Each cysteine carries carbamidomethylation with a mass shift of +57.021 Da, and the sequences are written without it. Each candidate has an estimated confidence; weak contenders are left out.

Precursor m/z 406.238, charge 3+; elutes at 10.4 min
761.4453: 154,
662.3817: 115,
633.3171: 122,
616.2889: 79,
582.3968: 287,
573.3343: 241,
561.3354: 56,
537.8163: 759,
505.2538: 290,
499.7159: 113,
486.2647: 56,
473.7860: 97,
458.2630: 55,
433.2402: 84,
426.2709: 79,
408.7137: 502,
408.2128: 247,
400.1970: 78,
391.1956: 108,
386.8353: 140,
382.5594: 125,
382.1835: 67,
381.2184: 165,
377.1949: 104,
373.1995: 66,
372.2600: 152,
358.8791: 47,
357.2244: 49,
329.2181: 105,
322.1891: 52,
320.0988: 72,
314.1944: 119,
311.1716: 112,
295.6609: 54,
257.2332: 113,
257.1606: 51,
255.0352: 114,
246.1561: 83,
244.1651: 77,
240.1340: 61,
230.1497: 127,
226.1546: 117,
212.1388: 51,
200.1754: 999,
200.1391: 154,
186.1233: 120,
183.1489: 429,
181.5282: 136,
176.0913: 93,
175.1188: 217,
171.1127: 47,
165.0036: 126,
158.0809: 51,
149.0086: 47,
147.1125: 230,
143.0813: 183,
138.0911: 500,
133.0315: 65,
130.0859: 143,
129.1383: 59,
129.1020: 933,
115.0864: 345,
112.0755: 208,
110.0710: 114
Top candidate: AAGAGKVTKSAQK
Chance of being right: 0.99
Also possible: none
Elemental formula: C51H93N17O17 | Calculated monoisotopic mass: 1215.6935 Da | Matched intensity: 38% | Measured neutral mass: 1215.692 Da | Residues whose order the peaks leave open: G3-A4, G5-K6, S10-A11
What each peak is:
| m/z | ion |
|---|---|
| 129.1020 | y(1)-H2O |
| 537.8163 | y(11)^2+ |
| 138.0911 | y(2)^2+ |
| 115.0864 | a(2) |
| 573.3343 | y(12)^2+ |
| 147.1125 | y(1) |
| 143.0813 | b(2) |
| 761.4453 | y(7) |
| 130.0859 | y(1)-NH3 |
| 382.5594 | y(12)^3+ |
| 662.3817 | y(6) |
| 329.2181 | internal-KVT |
| 473.7860 | y(9)^2+ |
| 433.2402 | y(4) |
| 561.3354 | y(5) |
| 257.1606 | y(2)-H2O |
| 358.8791 | y(11)^3+ |

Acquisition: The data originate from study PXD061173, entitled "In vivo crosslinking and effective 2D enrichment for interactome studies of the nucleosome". The biological material was derived from Homo sapiens. The sample: strain: K562; material: whole cells; treatment: in vivo crosslinking with DSBSO; dose: 2 mM DSBSO; extract: DBCO bead affinity enrichment of crosslinked peptides, size exclusion fractionation; fraction: SEC fraction 9. Enzymatic digestion was performed using trypsin. The fragmentation method was HCD, and the measurements were made on Orbitrap Eclipse.